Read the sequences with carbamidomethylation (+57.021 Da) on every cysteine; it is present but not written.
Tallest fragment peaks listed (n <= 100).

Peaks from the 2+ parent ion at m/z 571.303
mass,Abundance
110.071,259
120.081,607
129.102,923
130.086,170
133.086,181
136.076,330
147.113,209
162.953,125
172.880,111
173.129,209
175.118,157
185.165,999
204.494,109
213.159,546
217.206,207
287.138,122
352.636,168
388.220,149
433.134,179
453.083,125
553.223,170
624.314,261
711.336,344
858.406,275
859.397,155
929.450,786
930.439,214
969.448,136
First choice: IVAFSSFGGTR
How sure: 0.99
Mods: none; Theoretical neutral mass: 1140.5928 Da; Explained intensity: 48%; Bonds covered: 5 of 10; Protein: NADP-dependent oxidoreductase domain-containing protein (H312_01173, A0A059F2A8); Location: 195-205; Protein's organism: Anncaliia algerae; Neutral mass: 1140.591 Da
Peak identities: 120.081 = immonium F, 175.118 = y1, 185.165 = a2, 213.159 = b2, 624.314 = y6, 711.336 = y7, 858.406 = y8, 929.450 = y9

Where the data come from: Taxon: Anncaliia algerae. Enzymatic digestion was performed using trypsin. These are HCD spectra acquired on Q Exactive HF.